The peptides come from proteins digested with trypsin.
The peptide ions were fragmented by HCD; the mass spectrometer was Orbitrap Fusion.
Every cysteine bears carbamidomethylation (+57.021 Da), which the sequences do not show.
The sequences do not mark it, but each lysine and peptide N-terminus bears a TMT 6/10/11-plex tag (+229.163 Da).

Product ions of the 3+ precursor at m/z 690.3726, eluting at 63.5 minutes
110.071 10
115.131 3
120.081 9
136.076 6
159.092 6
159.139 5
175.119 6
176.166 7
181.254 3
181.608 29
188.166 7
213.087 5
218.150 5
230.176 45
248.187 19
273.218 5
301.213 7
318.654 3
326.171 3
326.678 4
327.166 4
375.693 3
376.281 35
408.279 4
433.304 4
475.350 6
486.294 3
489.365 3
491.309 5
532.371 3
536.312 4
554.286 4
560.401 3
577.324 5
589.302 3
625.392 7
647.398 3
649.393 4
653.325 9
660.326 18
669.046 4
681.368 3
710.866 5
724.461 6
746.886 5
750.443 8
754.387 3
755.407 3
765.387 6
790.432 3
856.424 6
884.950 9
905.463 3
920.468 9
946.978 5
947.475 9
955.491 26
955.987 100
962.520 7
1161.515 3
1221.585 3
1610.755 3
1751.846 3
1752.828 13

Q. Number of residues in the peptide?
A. 14 residues long.

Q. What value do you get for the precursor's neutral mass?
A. Subtract 1.00728 from the m/z and multiply the result by 3: 2068.096 Da.

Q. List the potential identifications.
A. AFEMGWRPDMSGVK (confidence 99%)

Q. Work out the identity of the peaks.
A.
* 120.081 = imm. F
* 159.092 = imm. W
* 273.218 = a1
* 301.213 = b1
* 376.281 = y1
* 475.350 = y2
* 532.371 = y3
* 554.286 = b7 2+
* 577.324 = b3
* 660.326 = b9 2+
* 681.368 = y10 2+
* 746.886 = y11 2+
* 750.443 = y5
* 765.387 = b5
* 884.950 = y13 2+
* 962.520 = y7
* 1751.846 = y13-NH3

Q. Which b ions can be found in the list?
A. b1, b3, b5, b7 and b9.

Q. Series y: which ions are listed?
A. y1, y2, y3, y5, y7, y10, y11 and y13.